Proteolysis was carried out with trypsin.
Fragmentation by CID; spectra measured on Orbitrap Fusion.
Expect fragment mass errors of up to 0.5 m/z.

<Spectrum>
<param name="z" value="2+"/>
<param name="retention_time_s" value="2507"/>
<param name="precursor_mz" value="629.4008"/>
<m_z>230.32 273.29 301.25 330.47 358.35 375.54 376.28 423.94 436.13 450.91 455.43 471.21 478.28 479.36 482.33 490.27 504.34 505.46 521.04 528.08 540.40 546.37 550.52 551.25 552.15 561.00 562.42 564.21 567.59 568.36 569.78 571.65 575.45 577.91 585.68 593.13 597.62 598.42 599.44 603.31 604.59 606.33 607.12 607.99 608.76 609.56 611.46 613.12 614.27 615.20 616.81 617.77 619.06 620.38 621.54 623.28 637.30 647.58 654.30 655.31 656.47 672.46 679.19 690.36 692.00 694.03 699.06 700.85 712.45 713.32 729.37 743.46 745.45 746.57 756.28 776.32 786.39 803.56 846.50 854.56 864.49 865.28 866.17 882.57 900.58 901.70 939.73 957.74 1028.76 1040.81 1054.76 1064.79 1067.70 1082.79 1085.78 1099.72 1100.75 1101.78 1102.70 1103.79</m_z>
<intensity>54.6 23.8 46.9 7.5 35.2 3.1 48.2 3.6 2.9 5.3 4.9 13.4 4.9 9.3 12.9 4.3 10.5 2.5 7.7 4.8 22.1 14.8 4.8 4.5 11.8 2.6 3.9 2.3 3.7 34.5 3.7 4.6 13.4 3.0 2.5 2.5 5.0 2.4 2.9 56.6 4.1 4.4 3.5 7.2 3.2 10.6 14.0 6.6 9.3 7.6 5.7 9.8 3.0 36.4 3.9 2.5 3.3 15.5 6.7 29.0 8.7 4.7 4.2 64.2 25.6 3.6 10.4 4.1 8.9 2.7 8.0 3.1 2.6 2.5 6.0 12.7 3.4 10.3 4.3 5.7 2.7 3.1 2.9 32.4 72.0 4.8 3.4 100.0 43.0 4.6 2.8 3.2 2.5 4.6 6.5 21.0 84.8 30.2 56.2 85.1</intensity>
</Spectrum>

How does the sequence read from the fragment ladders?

In neutral form, the 2+ precursor at m/z 629.4008 has a mass of 1256.787 Da.

y series read C-terminus first; origin at water plus a proton (19.018):
y1 376.28: +357.26 = K(+229.16)
y ion 546.37: +170.09 = perhaps A + V, or G + L/I (order unknown)
y ion 603.31: +56.94 = G
y ion 690.36: +87.05 = S
y ion 803.56: +113.20 = L/I
y ion 900.58: +97.02 = P
y ion 957.74: +57.16 = G
The last y ion falls 300.05 short of MH+, which corresponds to A with the terminal +229.16

Series: b; read from: N-terminus; start: a proton (1.007):
b1 301.25: +300.24 = A with the terminal +229.16
b3 455.43: +154.18 = perhaps G + P (order unknown)
b4 568.36: +112.93 = L/I
b5 655.31: +86.95 = S
b6 712.45: +57.14 = G
b ion 882.57: +170.12 = perhaps A + V, or G + L/I (order unknown)
MH+ - H2O - last b ion: 357.21 = K(+229.16)

Result: [TMT6plex]-AGPLSG[170.12]K[TMT6plex], incomplete where a mass is shown. Read L as L or I.

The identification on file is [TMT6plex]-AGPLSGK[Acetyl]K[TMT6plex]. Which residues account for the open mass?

Gap 170.12 -> K[Acetyl] (170.106)
Its calculated mass is 1256.786 Da, and the precursor gives 1256.787.

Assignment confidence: 0.99
Marked peaks: a1 at 273.29, b1 at 301.25, b2 or y1-H2O at 358.35, y1 at 376.28, b3 at 455.43, y7(2+) at 479.36, a4 at 540.40, y2 at 546.37, b4 at 568.36, y3 at 603.31, parent-H2O(2+) at 620.38, b5-H2O at 637.30, b5 at 655.31, b5 M+1 at 656.47, y4-H2O at 672.46, y4 at 690.36, b6 at 712.45, b6 M+1 at 713.32, y5 at 803.56, a7 at 854.56, b7-H2O at 864.49, b7 at 882.57, y6 at 900.58, y6 M+1 at 901.70, y7 at 957.74